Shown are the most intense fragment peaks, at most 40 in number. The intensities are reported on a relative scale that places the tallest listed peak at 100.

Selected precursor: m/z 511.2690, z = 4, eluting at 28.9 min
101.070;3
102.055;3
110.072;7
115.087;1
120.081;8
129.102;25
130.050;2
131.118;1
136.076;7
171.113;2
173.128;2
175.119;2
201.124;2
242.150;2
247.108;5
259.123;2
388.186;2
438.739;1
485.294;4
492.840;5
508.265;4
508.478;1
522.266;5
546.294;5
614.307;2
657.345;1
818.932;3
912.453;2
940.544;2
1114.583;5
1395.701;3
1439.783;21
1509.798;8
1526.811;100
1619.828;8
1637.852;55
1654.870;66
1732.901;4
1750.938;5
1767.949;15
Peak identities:
y_1+: 175.119
y_4+: 485.294
y_6+: 657.345
y_9+: 912.453
y_14+: 1439.783
y_15+: 1526.811
y_16+: 1654.870
y_17+: 1767.949
b_3+: 388.186
y_15-NH3+: 1509.798
y_16-NH3+: 1637.852
y_16-H2O++: 818.932
y_17-NH3+: 1750.938
a_2+: 247.108
internal-LQ: 242.150
Imm-Q: 101.070
Imm-Y: 136.076
Possible identities:
- [Gln->pyro-Glu]-QYLQSGSVRKGPTGDRGPR, 90%
PTMs: cyclisation to pyroglutamate on the N-terminus
Molecular formula: C86H140N30O28
Explained intensity: 75%
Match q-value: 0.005
From protein: Collagen alpha-2(I) chain (Col1a2, Q01149)
Protein positions: 23-41
Protein's organism: Mus musculus

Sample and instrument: The analysed material came from Mus musculus. Sample conditions: extract: 80% acetonitrile supernatant, HLB solid phase extraction, reduced and alkylated peptides. No digest: the peptides were measured without adding a protease. Data were collected on Q Exactive.